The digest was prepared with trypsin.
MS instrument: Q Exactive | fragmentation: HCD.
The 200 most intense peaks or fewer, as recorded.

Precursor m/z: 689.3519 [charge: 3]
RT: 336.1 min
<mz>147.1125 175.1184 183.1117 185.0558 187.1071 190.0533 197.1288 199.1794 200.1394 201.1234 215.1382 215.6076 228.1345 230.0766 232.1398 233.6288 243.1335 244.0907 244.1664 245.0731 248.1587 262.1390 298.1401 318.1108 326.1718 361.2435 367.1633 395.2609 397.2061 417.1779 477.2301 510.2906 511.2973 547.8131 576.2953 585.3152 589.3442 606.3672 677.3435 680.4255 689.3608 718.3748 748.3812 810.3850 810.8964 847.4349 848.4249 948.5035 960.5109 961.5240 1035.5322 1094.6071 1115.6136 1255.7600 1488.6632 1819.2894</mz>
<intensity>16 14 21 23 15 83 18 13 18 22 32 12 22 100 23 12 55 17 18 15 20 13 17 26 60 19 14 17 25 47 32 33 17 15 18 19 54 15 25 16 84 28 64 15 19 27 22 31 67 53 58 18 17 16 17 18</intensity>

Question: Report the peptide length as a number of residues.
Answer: Length: 19 residues.

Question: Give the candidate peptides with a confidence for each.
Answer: {"DPLALLYGPTNYATVSQDK": "99%"}

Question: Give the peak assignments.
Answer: y(1) 147.1125, y(2) 262.1390, y(4) 477.2301, y(5) 576.2953, y(6) 677.3435, y(7) 748.3812, b(3) 326.1718, b(4) 397.2061, b(5) 510.2906, b(5) isotope 511.2973

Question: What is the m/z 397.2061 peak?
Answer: That's b(4) at m/z 397.2061, in other words the first 4 residues (DPLA), charge 1+.